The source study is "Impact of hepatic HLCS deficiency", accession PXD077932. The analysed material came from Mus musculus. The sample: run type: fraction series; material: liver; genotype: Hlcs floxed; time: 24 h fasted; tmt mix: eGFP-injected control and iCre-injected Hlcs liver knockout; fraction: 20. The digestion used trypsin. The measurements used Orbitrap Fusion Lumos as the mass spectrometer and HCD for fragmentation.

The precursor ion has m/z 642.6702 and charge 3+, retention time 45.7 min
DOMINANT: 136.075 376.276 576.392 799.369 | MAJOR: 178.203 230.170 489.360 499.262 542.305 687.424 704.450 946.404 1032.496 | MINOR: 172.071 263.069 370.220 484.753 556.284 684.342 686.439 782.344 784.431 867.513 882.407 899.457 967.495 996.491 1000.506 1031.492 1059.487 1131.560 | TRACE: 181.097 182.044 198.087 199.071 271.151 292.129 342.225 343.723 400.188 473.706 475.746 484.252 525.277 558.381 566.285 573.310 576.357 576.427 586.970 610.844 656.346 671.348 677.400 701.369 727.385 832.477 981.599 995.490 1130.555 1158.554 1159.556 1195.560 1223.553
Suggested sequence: RNVEGQDM[+15.9949]LYQSLK[+229.1629]
Estimated probability: 0.99
Lower-ranked matches: none close
Mods: oxidation on M8 and a TMT 6/10/11-plex tag on K14
Formula: C79[13C]4H137N22[15N]O27S
Mass error: +0.4 ppm
Matched intensity: 68%
Backbone bonds with an ion: 12 of 13
Measured neutral mass: 1924.989 Da
Peak labels: 136.075 -> Imm-Y, 230.170 -> whole tag, 263.069 -> DM[+15.9949] internal, 271.151 -> b2+, 292.129 -> YQ internal, 342.225 -> a3+, 343.723 -> y4-H2O++, 370.220 -> b3+, 376.276 -> y1+, 400.188 -> b7++, 473.706 -> b8++, 489.360 -> y2+, 499.262 -> b4+, 556.284 -> b5+, 558.381 -> y3-H2O+, 576.392 -> y3+, 656.346 -> a6+, 684.342 -> b6+, 686.439 -> y4-H2O+, 687.424 -> y4-NH3+, 704.450 -> y4+, 782.344 -> b7-NH3+, 799.369 -> b7+, 867.513 -> y5+, 882.407 -> b8-CH4SO+, 946.404 -> b8+, 995.490 -> b9-CH4SO+, 1031.492 -> a9+, 1059.487 -> b9+, 1158.554 -> b10-CH4SO+